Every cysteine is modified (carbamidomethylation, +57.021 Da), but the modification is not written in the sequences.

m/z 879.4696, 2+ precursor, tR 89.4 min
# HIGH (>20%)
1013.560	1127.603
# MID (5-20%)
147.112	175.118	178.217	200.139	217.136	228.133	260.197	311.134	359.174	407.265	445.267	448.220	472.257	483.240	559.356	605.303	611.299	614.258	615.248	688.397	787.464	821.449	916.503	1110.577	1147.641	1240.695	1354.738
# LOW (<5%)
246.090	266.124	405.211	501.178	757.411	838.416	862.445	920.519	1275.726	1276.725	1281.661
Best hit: MITHQNIVSNAAAFLK
P(correct): 99%
Modified residues: none | Molecular formula: C78H128N22O22S | Calculated mass: 1756.9294 Da | Mass error: -2.7 ppm | Explained intensity: 21% | Bond coverage: 9 of 15 | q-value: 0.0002 | Protein: Long-chain-fatty-acid--CoA ligase 5 (ACSL5, Q9ULC5) | Protein positions: 272-287 | Specificity: one end was not made by the enzyme | Order not shown by the fragments: M1-I2, T3-H4, N6-I7, S9-A11
Assigned peaks: y1 at 147.112, a2 at 217.136, y2 at 260.197, y3 at 407.265, b4 at 483.240, b11^2 at 605.303, b5 at 611.299, y14^2 at 757.411, y8 at 821.449, b7 at 838.416, y9 at 920.519, y11 at 1147.641, y12 at 1275.726, y12 13C at 1276.725

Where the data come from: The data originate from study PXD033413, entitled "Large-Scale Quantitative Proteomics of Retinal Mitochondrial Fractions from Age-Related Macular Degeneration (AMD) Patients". The sample originates from Homo sapiens. Experimental condition: material: retinal pigment epithelium, organelle-enriched fraction; clinical group: no AMD (Minnesota Grading System stage 1). Digestion protease: trypsin. Instrument = Orbitrap Fusion Lumos.